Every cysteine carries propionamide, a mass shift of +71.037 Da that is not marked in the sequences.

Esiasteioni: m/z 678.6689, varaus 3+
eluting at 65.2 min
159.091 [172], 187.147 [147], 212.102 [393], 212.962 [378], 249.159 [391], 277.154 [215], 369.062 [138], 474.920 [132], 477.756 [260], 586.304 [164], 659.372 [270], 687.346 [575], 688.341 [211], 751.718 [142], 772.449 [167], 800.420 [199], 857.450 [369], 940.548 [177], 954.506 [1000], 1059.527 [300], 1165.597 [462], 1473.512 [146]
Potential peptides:
- IYYGGSEVPNPGITFTYR [90%]
Modifications: none | Chemical formula: C95H136N22O28 | Precursor mass error: -2.2 ppm | Share of listed intensity explained: 63% | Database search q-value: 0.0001 | Source protein: Plexin-B2 (PLXNB2, G3X755) | Measured neutral mass: 2032.985 Da
Fragment annotation:
212.102	int(PN)
249.159	a2
277.154	b2
477.756	y8²⁺
586.304	y4
687.346	y5
800.420	y6
857.450	y7
954.506	y8
1165.597	y10

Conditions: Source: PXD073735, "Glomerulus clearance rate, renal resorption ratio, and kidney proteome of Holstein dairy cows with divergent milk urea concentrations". Organism of origin: Bos taurus. The sample: strain: German Holstein; material: kidney cortex and medulla; medium: total mixed ration, 15% crude protein. Protease: trypsin. Source instrument: Q Exactive HF.